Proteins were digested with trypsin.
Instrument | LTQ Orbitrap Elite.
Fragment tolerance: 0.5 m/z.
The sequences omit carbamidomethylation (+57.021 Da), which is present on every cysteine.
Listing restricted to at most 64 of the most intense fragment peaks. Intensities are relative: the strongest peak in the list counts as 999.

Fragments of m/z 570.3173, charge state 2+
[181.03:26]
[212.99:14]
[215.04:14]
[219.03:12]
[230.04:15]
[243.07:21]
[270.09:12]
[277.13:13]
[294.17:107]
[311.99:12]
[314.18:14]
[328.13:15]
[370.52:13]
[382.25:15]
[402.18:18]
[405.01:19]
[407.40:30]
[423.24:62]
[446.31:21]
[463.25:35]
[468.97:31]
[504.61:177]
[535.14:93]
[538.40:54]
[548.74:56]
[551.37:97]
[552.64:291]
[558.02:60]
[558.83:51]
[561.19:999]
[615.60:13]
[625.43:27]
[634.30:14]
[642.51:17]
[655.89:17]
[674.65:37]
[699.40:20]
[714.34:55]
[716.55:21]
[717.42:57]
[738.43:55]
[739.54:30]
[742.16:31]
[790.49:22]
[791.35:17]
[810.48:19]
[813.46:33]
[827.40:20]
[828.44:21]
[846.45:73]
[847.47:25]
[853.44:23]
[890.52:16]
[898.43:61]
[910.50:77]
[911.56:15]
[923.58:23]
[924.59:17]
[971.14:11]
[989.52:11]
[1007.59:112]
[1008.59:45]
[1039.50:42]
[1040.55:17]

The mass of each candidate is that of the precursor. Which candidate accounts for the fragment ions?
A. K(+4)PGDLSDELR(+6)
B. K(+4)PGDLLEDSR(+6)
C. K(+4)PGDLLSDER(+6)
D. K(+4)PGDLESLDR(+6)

Choose A, K(+4)PGDLSDELR(+6).

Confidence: 0.99
Peak assignments: 181.03: y1; 294.17: y2; 423.24: y3; 504.61: y9²⁺; 538.40: y4; 561.19: precursor-H2O²⁺; 625.43: y5; 717.42: b7; 738.43: y6; 739.54: y6 iso1; 828.44: b8-H2O; 846.45: b8; 847.47: b8 iso1; 853.44: y7; 910.50: y8; 911.56: y8 iso1; 1007.59: y9; 1008.59: y9 iso1